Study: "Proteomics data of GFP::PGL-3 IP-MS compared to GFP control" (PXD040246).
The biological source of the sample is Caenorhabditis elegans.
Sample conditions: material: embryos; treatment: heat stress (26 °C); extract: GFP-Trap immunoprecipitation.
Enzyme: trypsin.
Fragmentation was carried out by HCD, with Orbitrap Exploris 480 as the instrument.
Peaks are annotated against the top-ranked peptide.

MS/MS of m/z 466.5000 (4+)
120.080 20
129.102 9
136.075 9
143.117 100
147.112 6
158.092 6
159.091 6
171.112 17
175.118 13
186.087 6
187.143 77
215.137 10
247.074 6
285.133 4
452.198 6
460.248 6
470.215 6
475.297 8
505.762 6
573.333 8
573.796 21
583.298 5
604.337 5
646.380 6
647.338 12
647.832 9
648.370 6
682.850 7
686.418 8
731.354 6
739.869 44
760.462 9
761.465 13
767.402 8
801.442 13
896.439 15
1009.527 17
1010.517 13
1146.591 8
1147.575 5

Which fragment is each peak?
175.118 y1 +R | 475.297 y4 +TAK | 604.337 y5 +E | 767.402 y6 +Y | 896.439 y7 +E | 1009.527 y8 +L | 1146.591 y9 +H | 573.796 y9^2+ | 682.850 y11^2+ +AF | 739.869 y12^2+ +N | 171.112 b2 +GI | 158.092 y1-17 | 731.354 y12-17^2+ | 143.117 a2 | 186.087 int. NA | 187.143 int. IT-28 | 215.137 int. IT | 285.133 int. FH | 470.215 int. NAFH | 120.080 imm(F) | 136.075 imm(Y)

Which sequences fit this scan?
{"GITINAFHLEYETAKR": 0.99}

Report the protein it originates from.
Elongation factor Tu, mitochondrial (tufm-1, G5ECM6), residues 98 to 113 (other genes whose proteins hold it: 1).

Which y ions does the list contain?
y1, y4, y5, y6, y7, y8, y9, y11 and y12.

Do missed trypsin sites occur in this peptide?
Number missed: 1, directly after K15.